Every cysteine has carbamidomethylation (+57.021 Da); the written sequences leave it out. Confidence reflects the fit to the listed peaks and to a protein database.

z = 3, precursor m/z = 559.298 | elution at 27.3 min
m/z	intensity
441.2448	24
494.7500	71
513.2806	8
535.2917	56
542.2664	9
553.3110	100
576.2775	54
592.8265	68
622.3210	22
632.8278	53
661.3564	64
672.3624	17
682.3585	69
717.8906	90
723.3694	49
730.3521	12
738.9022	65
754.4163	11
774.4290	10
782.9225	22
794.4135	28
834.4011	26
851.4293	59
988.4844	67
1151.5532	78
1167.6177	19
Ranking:
- AQIVIYHQTSPQYK, probability 99%
PTMs: none
Matched intensity: 61%
Bonds covered: 9 of 13
Marked peaks: y8++ = 494.7500, internal VIYH = 513.2806, y4 = 535.2917, y9++ = 576.2775, y5 = 622.3210, y10++ = 632.8278, y11++ = 682.3585, y6 = 723.3694, y12++ = 738.9022, y13-NH3++ = 794.4135, y7-NH3 = 834.4011, y7 = 851.4293, y8 = 988.4844, y9 = 1151.5532

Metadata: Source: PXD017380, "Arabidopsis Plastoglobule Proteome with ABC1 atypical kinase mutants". Species of origin: Arabidopsis thaliana. Conditions of this sample: strain: Col-0; time: 2.5 weeks growth; medium: soil, 16 hour photoperiod. The protease used was trypsin. Analysis was carried out on Q Exactive.